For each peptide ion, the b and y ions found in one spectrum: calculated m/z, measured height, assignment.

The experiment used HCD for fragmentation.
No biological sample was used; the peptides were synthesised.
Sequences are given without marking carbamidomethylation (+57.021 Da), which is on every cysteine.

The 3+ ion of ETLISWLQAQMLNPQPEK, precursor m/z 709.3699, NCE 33
1. 147.113   22 = y1
2. 231.098   10 = b2
3. 344.182   21 = b3
4. 373.208   100 = y3
5. 578.295   10 = y10 2+
6. 598.320   73 = y5
7. 712.362   59 = y6
8. 730.377   20 = b6
9. 825.446   49 = y7
10. 956.487   41 = y8
11. 1155.583   25 = y10
12. 1283.641   12 = y11

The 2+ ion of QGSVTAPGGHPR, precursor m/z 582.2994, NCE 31
1. 175.119   70 = y1
2. 186.087   16 = b2
3. 273.119   30 = b3
4. 310.667   15 = y6 2+
5. 346.185   3 = y7 2+
6. 372.188   3 = b4
7. 396.709   3 = y8 2+
8. 466.252   2 = y4
9. 518.270   8 = y11 2+
10. 523.274   11 = y5
11. 620.326   100 = y6
12. 641.325   1 = b7
13. 691.363   30 = y7
14. 698.347   1 = b8
15. 755.368   1 = b9
16. 792.411   80 = y8
17. 891.480   11 = y9
18. 978.512   13 = y10
19. 989.480   22 = b11
20. 1035.533   6 = y11

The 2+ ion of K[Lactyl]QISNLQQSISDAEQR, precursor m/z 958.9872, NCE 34
1. 175.119   32 = y1
2. 303.178   24 = y2
3. 329.182   100 = b2
4. 432.220   8 = y3
5. 442.266   45 = b3
6. 503.257   55 = y4
7. 529.298   7 = b4
8. 581.278   4 = y10 2+
9. 618.284   13 = y5
10. 643.341   10 = b5
11. 705.316   55 = y6
12. 756.425   14 = b6
13. 818.400   14 = y7
14. 905.432   53 = y8
15. 1033.491   43 = y9
16. 1161.549   60 = y10
17. 1274.634   32 = y11
18. 1388.676   28 = y12
19. 1475.708   80 = y13
20. 1588.792   43 = y14

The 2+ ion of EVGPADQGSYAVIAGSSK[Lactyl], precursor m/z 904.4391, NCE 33
1. 229.118   5 = b2
2. 286.140   3 = b3
3. 383.193   60 = b4
4. 454.230   55 = b5
5. 569.257   38 = b6
6. 754.337   100 = b8
7. 967.509   19 = y9
8. 1522.738   14 = y15

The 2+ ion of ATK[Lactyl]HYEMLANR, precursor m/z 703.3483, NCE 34
1. 173.092   4 = b2
2. 175.119   31 = y1
3. 289.162   8 = y2
4. 360.199   14 = y3
5. 373.208   9 = b3
6. 473.283   8 = y4
7. 510.267   13 = b4
8. 517.248   42 = y8 2+
9. 604.324   24 = y5
10. 616.292   5 = b10 2+
11. 617.306   24 = y9 2+
12. 667.830   9 = y10 2+
13. 673.330   9 = b5
14. 733.366   43 = y6
15. 802.373   13 = b6
16. 896.429   100 = y7
17. 1033.488   67 = y8
18. 1233.604   14 = y9

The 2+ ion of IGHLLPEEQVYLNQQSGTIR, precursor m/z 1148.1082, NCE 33
1. 175.119   9 = y1
2. 288.203   2 = y2
3. 308.172   100 = b3
4. 421.256   73 = b4
5. 446.272   3 = y4
6. 533.304   4 = y5
7. 534.340   36 = b5
8. 661.363   2 = y6
9. 881.442   2 = y15 2+
10. 881.960   2 = b15 2+
11. 903.464   8 = y8
12. 1016.548   7 = y9
13. 1017.536   6 = b9
14. 1063.055   2 = y18 2+
15. 1179.612   15 = y10
16. 1278.680   7 = y11
17. 1279.668   5 = b11
18. 1406.739   9 = y12
19. 1535.781   8 = y13
20. 1761.877   90 = y15
21. 1874.961   15 = y16
22. 1988.045   3 = y17

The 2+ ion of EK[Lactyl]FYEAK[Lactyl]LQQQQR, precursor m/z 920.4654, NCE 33
1. 175.119   100 = y1
2. 303.178   14 = y2
3. 330.166   55 = b2
4. 431.236   12 = y3
5. 477.234   22 = b3
6. 559.295   23 = y4
7. 687.353   24 = y5
8. 800.437   30 = y6
9. 1000.553   42 = y7
10. 1071.591   61 = y8
11. 1200.633   40 = y9

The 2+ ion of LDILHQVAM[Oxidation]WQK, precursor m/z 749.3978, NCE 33
1. 147.113   45 = y1
2. 229.118   48 = b2
3. 275.171   33 = y2
4. 342.202   100 = b3
5. 445.758   7 = b8 2+
6. 455.286   9 = b4
7. 461.251   34 = y3
8. 519.276   11 = b9 2+
9. 522.258   60 = y8 2+
10. 578.800   12 = y9 2+
11. 592.345   47 = b5
12. 608.286   14 = y4
13. 635.342   15 = y10 2+
14. 679.323   39 = y5
15. 692.856   8 = y11 2+
16. 720.404   59 = b6
17. 778.392   38 = y6
18. 819.472   47 = b7
19. 890.509   50 = b8
20. 906.450   58 = y7
21. 1037.545   44 = b9
22. 1043.509   51 = y8
23. 1156.593   12 = y9
24. 1223.624   11 = b10
25. 1351.683   5 = b11

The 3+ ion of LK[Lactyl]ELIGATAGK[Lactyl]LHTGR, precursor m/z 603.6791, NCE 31
1. 175.119   41 = y1
2. 232.140   19 = y2
3. 235.627   3 = y4 2+
4. 292.169   1 = y5 2+
5. 314.207   96 = b2
6. 333.188   40 = y3
7. 392.227   10 = y6 2+
8. 399.242   1 = b7 2+
9. 420.738   9 = y7 2+
10. 443.250   100 = b3
11. 449.766   2 = b8 2+
12. 456.257   22 = y8 2+
13. 470.247   48 = y4
14. 506.780   27 = y9 2+
15. 542.299   13 = y10 2+
16. 556.334   26 = b4
17. 570.810   77 = y11 2+
18. 583.331   49 = y5
19. 627.352   53 = y12 2+
20. 669.418   5 = b5
21. 683.894   13 = y13 2+
22. 726.440   4 = b6
23. 738.925   2 = b13 2+
24. 748.415   39 = y14 2+
25. 783.447   5 = y6
26. 797.477   3 = b7
27. 840.469   69 = y7
28. 848.473   10 = y15 2+
29. 898.524   1 = b8
30. 911.506   58 = y8
31. 1012.553   25 = y9
32. 1026.583   3 = b10
33. 1083.591   9 = y10
34. 1140.612   60 = y11
35. 1253.696   6 = y12
36. 1495.823   1 = y14

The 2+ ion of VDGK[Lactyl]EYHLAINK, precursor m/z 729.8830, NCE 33
1. 147.113   37 = y1
2. 215.103   29 = b2
3. 261.156   100 = y2
4. 272.124   6 = b3
5. 374.240   31 = y3
6. 429.745   1 = y7 2+
7. 445.277   51 = y4
8. 451.206   4 = b7 2+
9. 472.240   11 = b4
10. 494.267   3 = y8 2+
11. 507.748   3 = b8 2+
12. 543.267   10 = b9 2+
13. 558.361   32 = y5
14. 594.325   10 = y9 2+
15. 601.283   8 = b5
16. 622.835   52 = y10 2+
17. 680.349   44 = y11 2+
18. 695.420   44 = y6
19. 764.346   6 = b6
20. 858.483   45 = y7
21. 901.405   36 = b7
22. 987.526   52 = y8
23. 1014.489   36 = b8
24. 1085.526   68 = b9
25. 1187.642   7 = y9
26. 1198.610   30 = b10
27. 1244.663   25 = y10
28. 1312.653   11 = b11
29. 1359.690   18 = y11

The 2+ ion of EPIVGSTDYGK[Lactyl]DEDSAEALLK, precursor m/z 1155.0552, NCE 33
1. 147.113   52 = y1
2. 227.103   58 = b2
3. 260.197   61 = y2
4. 340.187   44 = b3
5. 373.281   52 = y3
6. 439.255   44 = b4
7. 444.318   67 = y4
8. 644.398   38 = y6
9. 731.430   48 = y7
10. 933.400   34 = b17 2+
11. 975.499   75 = y9
12. 1090.526   60 = y10
13. 1090.534   60 = y20 2+
14. 1290.642   44 = y11
15. 1347.664   100 = y12